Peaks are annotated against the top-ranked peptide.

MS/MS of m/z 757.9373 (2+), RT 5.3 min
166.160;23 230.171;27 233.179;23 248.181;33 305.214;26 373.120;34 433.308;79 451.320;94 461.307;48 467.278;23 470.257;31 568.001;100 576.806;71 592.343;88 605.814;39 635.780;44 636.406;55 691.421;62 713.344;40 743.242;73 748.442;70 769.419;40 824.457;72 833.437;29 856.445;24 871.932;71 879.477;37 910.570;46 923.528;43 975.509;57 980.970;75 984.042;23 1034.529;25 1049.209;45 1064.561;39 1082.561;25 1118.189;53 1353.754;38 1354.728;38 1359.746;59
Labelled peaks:
y1	451.320
y3	636.406
y5	824.457
y6	923.528
b2	461.307
b3	592.343
b4	691.421
b5	748.442
b6	879.477
b8	1064.561
a2	433.308
cleaved tag	305.214
Likeliest peptide: [TMTpro]-GVMVGMGQK[TMTpro] (prob. 99%)
Elemental formula: C53[13C]14H117N13[15N]4O17S2; Theoretical neutral mass: 1513.8606 Da; Precursor mass error: -0.4 ppm; Explained intensity: 37%; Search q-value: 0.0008; Precursor neutral mass: 1513.860 Da; Termini: one end was not made by the enzyme; Order not shown by the fragments: G1-V2, G7-Q8

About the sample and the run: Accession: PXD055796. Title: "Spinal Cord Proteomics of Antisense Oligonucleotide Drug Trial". Sample: Homo sapiens. The sample: run type: fraction series; material: spinal cord tissue; extract: high-pH reversed-phase peptide fraction; fraction: 23. enzyme=trypsin. Run on Orbitrap Astral, fragmented with HCD.